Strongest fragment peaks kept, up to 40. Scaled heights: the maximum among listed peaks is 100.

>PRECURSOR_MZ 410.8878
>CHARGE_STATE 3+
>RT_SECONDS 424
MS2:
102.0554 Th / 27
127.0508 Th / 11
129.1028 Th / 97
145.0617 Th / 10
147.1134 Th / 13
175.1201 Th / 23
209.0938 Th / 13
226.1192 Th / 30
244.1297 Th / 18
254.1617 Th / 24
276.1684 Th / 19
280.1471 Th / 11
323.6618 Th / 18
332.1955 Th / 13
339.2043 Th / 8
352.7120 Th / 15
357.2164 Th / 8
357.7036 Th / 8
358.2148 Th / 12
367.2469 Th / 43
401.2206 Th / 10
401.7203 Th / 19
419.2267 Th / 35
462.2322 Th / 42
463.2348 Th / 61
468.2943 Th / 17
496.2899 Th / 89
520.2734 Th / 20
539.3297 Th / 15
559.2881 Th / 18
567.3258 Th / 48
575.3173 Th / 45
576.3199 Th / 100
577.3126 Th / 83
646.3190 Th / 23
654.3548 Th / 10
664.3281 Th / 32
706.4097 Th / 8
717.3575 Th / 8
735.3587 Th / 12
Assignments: 129.1028 -> y1-H2O; 496.2899 -> b4; 567.3258 -> b5; 367.2469 -> b3; 419.2267 -> y4; 664.3281 -> y7; 102.0554 -> Imm-E; 254.1617 -> b2; 175.1201 -> b3-H2O++; 646.3190 -> y7-H2O; 520.2734 -> y5; 323.6618 -> y7-H2O++; 559.2881 -> y6-H2O; 468.2943 -> a4; 539.3297 -> a5; 332.1955 -> y3; 147.1134 -> y1; 735.3587 -> y8; 127.0508 -> SG-H2O internal; 280.1471 -> y6-H2O++; 145.0617 -> SG internal; 654.3548 -> b6; 717.3575 -> y8-H2O
Candidates:
1. RPLEASGTSGQK | 99%
Molecular formula: C50H87N17O19
Precursor mass error: +4.2 ppm
Cleavages seen: 9 of 11
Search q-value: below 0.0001
Neutral mass: 1229.642 Da

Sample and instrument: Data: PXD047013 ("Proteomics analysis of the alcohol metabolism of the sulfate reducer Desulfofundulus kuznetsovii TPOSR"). Taxonomy: Desulfofundulus sp. TPOSR. The sample: strain: TPOSR (DSM 110707); genome: GCF_011393055.1; material: cells; treatment: lactate (20 mM) as electron donor; time: mid-exponential phase. Enzyme used for proteolysis: trypsin. Note that the data were acquired on Orbitrap Exploris 480 with HCD fragmentation.